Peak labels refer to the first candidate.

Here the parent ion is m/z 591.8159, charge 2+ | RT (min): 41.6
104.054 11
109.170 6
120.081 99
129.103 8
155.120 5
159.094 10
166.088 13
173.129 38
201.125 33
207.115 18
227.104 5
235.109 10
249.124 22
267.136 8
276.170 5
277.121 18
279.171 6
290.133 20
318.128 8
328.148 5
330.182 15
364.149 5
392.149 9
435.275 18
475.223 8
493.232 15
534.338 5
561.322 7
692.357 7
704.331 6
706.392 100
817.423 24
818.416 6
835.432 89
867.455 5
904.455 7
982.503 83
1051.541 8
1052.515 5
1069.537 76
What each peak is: y6 706.392; imm F 120.081; y7 835.432; y8 982.503; y9 1069.537; a2 173.129; b2 201.125; y7-18 817.423; internal-FE-28 249.124; y3 435.275; internal-SF-28 207.115; internal-FE 277.121; b3-18 330.182; y1 166.088; internal-SF 235.109; internal-FED 392.149; b8 904.455; y7-17 818.416; y2 279.171; y4 534.338; y9-17 1052.515
Peptide candidates: {"LSFEDGVRLF": "firm"}
Formula: C55H83N13O16
Calculated monoisotopic mass: 1181.6081 Da
Share of listed intensity explained: 82%

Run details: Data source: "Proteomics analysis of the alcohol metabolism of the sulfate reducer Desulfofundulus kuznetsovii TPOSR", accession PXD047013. The origin of the sample is Desulfofundulus sp. TPOSR. Conditions of this sample: strain: TPOSR (DSM 110707); genome: GCF_011393055.1; material: cells; time: mid-exponential phase. Cleavage enzyme: trypsin. Which instrument and fragmentation? Orbitrap Exploris 480 and HCD.